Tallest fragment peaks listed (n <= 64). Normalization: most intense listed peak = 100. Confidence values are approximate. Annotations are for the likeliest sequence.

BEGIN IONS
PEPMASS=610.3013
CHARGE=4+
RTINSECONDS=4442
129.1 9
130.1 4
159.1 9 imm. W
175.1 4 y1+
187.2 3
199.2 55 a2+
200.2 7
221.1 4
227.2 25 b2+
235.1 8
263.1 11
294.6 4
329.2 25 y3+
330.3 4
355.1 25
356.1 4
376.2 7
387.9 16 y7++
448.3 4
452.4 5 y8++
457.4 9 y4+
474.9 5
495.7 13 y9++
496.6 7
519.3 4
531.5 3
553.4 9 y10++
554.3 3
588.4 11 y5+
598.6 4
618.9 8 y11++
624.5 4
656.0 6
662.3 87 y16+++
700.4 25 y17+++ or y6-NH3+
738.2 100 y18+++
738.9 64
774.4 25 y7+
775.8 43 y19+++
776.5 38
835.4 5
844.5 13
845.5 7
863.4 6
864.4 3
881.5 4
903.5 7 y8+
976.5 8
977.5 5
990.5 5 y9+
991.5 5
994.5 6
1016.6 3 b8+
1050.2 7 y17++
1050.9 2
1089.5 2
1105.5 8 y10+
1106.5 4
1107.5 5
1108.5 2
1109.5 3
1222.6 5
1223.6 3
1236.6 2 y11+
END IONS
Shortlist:
1. ILIDIREYWMDSEGEMKPGR | secure
Modifications: none; Molecular formula: C107H168N28O33S2; Calculated mass: 2437.1770 Da; Precursor error: -0.4 ppm; Matched intensity: 61%; Bond coverage: 14 of 19; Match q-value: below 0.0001; From protein: Activated RNA polymerase II transcriptional coactivator p15 (Sub1, P11031); Protein positions: 81-100; Order not shown by the fragments: I5-Y8, G14-E15, P18-G19

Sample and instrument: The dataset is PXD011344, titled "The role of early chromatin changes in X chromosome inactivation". Organism: Mus musculus. Recorded for this sample: strain: TX1072 female embryonic stem cell line or derived clone; material: embryonic stem cell nuclear extract; extract: anti-FLAG immunoprecipitation, on-bead digest. Enzyme: trypsin. Acquired on Orbitrap Fusion with HCD. MS2 resolution: low (0.5 m/z tolerance).